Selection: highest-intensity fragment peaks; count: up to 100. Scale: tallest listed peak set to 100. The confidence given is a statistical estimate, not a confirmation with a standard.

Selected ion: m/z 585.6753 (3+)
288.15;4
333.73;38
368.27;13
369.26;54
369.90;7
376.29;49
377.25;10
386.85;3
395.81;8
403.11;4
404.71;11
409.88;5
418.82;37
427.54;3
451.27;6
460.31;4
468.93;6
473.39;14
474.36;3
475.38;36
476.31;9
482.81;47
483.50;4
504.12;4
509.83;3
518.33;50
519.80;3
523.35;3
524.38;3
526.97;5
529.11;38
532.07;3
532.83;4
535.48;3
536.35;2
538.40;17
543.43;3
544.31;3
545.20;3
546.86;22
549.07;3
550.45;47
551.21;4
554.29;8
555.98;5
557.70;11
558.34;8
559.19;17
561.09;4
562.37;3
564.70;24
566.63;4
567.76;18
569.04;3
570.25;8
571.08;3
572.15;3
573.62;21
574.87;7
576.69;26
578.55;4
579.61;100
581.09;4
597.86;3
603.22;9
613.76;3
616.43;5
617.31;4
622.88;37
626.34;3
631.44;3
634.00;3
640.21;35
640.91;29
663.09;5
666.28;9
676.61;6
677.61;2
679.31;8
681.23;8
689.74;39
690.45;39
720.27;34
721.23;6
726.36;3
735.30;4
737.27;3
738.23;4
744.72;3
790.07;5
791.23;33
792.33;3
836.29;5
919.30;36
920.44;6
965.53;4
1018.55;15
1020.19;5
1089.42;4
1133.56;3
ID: (tmt)-SIVHAVQAGIFVER
Reliability: high
PTMs: a TMT 6/10/11-plex tag on the N-terminus; Chemical formula: C77[13C]4H132N21[15N]O21; Monoisotopic mass: 1754.0042 Da; Mass error: -0.1 ppm; Matched intensity: 43%; Bonds covered: 9 of 13; Residues the ladder does not order: S1-V3, V12-R14
What each peak is:
333.73  b4++
369.26  b5++
395.81  y7++
403.11  y3
418.82  b6++
482.81  b7++
518.33  b8++
529.11  b3
546.86  b9++
579.61  precursor-H2O+++
603.22  b10++
613.76  y11++
666.28  b4
720.27  y6
721.23  y6 M+1
737.27  b5
791.23  y7
792.33  y7 M+1
836.29  b6
919.30  y8
920.44  y8 M+1
1018.55  y9
1089.42  y10

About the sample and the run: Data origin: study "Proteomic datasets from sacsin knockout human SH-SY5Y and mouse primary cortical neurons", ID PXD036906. Species: Mus musculus. The protease here was trypsin. Fragmentation: CID. Expect fragment mass errors of up to 0.5 m/z.